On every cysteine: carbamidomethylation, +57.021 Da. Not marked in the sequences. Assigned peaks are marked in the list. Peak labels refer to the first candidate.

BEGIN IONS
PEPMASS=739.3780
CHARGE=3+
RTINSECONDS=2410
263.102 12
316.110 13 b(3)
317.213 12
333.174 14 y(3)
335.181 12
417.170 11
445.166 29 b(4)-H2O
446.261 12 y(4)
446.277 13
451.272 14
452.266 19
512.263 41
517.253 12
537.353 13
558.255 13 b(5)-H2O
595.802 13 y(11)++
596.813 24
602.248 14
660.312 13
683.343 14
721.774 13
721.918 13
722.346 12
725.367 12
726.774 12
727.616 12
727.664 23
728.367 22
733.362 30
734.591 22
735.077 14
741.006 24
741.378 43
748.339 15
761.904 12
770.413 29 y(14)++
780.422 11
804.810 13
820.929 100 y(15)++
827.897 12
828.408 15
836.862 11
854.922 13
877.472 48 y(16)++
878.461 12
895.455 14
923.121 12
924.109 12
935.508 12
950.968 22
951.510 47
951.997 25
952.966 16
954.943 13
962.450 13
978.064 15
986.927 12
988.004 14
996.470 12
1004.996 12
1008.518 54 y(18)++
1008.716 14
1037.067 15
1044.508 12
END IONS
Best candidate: EADFITLHVPAQDGYIIGEK (very likely, 90%)
Formula: C101H154N24O32; Precursor error: -1.8 ppm; Matched intensity: 27%; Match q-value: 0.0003; Observed mass: 2215.112 Da

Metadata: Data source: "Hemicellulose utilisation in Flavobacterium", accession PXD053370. This sample is of Flavobacterium sp. F52 origin. Sample conditions: material: whole cells; medium: minimal A medium with glucose. The protein sample was treated with trypsin for digestion. The measurements were made on Orbitrap Fusion.